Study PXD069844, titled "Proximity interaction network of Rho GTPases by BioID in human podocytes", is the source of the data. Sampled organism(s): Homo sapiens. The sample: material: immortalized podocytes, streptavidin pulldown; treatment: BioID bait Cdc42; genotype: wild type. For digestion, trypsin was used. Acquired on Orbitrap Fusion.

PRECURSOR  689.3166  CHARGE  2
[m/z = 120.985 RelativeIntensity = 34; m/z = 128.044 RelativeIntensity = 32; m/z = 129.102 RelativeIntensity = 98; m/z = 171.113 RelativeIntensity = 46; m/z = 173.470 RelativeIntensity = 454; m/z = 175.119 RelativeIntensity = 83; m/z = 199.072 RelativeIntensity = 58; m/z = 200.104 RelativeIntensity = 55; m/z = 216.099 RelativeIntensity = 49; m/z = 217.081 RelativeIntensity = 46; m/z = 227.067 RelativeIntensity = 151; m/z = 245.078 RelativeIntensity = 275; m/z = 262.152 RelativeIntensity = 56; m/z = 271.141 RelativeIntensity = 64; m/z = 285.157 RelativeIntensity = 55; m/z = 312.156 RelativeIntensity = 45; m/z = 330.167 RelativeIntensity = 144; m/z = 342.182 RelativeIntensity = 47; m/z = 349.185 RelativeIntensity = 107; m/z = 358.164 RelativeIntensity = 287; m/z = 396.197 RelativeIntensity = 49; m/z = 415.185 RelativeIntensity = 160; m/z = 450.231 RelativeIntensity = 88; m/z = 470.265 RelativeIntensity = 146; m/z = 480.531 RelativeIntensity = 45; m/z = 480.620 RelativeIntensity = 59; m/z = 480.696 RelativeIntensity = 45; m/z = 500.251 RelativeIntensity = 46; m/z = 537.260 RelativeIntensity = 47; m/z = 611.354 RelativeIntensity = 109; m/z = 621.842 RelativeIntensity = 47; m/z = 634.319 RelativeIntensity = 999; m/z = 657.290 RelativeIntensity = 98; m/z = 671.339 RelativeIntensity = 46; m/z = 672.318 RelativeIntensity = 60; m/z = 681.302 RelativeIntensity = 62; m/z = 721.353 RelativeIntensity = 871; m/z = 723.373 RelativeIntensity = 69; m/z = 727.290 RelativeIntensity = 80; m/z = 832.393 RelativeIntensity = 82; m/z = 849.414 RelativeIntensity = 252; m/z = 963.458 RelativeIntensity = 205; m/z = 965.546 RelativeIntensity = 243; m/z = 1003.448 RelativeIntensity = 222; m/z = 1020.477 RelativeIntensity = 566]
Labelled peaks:
* 175.119 = y1
* 262.152 = y2
* 349.185 = y3
* 450.231 = y4
* 537.260 = y5
* 634.319 = y6
* 721.353 = y7
* 849.414 = y8
* 963.458 = y9
* 1020.477 = y10
* 245.078 = b2
* 358.164 = b3
* 415.185 = b4
* 657.290 = b6
* 832.393 = y8-NH3
* 1003.448 = y10-NH3
* 227.067 = b2-H2O
* 727.290 = b7-NH3
* 217.081 = a2
* 330.167 = a3
* 171.113 = int(LG)
* 216.099 = int(QS)
* 285.157 = int(LGN)
Best hit: (+27.99)-SELGNQSPSTSSR - highly likely
Formula: C53H88N18O25 | Monoisotopic mass: 1376.6168 Da | Precursor mass error: +1.3 ppm | Matched intensity: 72% | Bonds covered: 11 of 12 | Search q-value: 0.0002 | Protein: Torsin-1A-interacting protein 1 (TOR1AIP1, Q5JTV8) | Species: Homo sapiens